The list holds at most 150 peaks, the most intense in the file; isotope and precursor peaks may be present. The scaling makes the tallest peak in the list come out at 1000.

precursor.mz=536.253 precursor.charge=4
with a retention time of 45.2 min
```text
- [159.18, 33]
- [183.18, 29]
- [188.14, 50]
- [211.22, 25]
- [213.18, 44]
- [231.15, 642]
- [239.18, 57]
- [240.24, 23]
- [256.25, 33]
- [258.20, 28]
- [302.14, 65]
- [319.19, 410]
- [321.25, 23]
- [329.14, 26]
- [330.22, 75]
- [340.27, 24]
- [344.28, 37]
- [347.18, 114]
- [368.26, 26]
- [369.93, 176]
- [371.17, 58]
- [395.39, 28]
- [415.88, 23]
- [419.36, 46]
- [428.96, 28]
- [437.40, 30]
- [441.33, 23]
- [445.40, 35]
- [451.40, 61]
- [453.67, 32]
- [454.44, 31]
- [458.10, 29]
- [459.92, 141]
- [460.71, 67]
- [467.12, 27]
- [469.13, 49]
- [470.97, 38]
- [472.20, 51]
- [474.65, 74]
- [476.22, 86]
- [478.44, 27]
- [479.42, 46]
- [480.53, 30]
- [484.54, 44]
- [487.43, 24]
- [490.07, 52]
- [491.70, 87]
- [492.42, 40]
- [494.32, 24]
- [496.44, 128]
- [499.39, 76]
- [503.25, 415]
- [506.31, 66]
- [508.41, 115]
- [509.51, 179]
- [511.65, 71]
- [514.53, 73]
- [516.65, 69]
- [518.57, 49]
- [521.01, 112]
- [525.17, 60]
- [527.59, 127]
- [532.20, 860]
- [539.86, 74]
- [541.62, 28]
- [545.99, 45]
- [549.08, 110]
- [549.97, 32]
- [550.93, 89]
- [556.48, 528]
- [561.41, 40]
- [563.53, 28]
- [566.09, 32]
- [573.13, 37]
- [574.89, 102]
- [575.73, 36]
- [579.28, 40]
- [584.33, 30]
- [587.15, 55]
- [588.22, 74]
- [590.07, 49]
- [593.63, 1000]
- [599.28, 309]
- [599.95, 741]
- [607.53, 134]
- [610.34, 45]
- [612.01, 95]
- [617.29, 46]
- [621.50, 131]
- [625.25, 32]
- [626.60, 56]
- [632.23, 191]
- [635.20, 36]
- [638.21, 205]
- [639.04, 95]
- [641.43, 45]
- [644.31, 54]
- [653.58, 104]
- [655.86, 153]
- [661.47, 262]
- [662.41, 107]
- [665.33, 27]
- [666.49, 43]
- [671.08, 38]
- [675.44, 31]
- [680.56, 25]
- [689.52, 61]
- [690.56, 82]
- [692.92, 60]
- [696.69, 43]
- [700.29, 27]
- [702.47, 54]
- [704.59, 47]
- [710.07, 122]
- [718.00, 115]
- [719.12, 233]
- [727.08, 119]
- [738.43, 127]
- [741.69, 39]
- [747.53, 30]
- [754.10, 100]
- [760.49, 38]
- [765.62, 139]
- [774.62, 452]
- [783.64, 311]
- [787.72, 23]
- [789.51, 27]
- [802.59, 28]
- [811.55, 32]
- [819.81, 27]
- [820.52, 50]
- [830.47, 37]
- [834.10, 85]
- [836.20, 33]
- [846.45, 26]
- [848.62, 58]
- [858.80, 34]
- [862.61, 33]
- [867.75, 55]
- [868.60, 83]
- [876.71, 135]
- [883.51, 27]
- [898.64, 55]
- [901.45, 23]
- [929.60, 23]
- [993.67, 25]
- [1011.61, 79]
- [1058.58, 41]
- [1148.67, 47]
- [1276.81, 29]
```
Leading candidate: C[+57.0215]WEC[+57.0215]GAHYKLVHEKIPD - 99%
Modifications: carbamidomethylation on C1 and carbamidomethylation on C4
Molecular formula: C95H140N26O27S2
Monoisotopic mass: 2140.9823 Da
Bond coverage: 10 of 16
From protein: Cytochrome c oxidase subunit 5B, mitochondrial (COX5B, A0ABM5G0W0)
Location: 113-129
Species: Pogona vitticeps
Order not shown by the fragments: G5-H7, Y8-L10, H12-E13, P16-D17
Fragment annotation:
| m/z | ion |
|---|---|
| 231.15 | y2 |
| 556.48 | y14 3+ |
| 503.25 | y13 3+ |
| 319.19 | a2 |
| 599.28 | y15 3+ |
| 661.47 | y16 3+ |
| 638.21 | b15 3+ |
| 369.93 | y6 2+ |
| 621.50 | y10 2+ |
| 738.43 | y6 |
| 347.18 | b2 |
| 653.58 | b10 2+ |
| 754.10 | y13 2+ |
| 476.22 | b3 |
| 834.10 | y14 2+ |
| 472.20 | y4 |
| 344.28 | y3 |
| 159.18 | immonium W |
| 901.45 | b7 |

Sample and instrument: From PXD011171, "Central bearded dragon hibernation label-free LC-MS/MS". Biological source: Pogona vitticeps. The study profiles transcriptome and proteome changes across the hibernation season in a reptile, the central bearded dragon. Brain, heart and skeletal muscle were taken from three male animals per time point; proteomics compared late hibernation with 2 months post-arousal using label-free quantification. Tissue homogenized in RIPA buffer with protease inhibitors, trypsin digestion, nanoLC C18 60 min gradient, Orbitrap Fusion Lumos positive DDA, HCD with ion-trap MS2, label-free quantification, Mascot search. The proteins underwent trypsin digestion. Mass spectrometer used: Orbitrap Fusion Lumos. Fragments were measured at unit resolution, so match them within 0.5 m/z.